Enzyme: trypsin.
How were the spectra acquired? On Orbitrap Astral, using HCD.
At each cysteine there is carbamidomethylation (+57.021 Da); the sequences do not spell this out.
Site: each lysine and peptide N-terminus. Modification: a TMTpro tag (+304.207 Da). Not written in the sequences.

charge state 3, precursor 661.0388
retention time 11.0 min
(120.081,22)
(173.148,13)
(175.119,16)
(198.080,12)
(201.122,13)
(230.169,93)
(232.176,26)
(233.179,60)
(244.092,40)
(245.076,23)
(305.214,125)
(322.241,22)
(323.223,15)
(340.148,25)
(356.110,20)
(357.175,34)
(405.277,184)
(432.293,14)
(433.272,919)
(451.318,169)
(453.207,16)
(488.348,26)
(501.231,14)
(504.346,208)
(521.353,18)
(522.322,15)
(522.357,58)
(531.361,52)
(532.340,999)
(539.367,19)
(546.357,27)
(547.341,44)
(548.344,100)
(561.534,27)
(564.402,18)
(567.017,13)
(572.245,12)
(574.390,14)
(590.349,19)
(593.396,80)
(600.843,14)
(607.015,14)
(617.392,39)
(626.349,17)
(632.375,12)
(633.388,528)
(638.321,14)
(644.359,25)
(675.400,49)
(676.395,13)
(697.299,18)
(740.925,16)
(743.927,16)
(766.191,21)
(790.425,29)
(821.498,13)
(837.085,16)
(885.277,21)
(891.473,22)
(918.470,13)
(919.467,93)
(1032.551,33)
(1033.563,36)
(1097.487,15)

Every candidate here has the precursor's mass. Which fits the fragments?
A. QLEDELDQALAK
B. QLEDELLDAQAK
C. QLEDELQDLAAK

The answer is C. Series b and y, matched ions: 8 for A, 8 for B and 10 for C.

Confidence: 99%
Peak assignments:
b1 433.272
y2-18 504.346
a1 405.277
y1 451.318
whole tag 305.214
b5 919.467
y3 593.396
y2 522.357
b3 675.400
b6 isotope 1033.563
internal LQD 357.175
b6 1032.551
b4 790.425
b2 546.357
a5 891.473
y5 821.498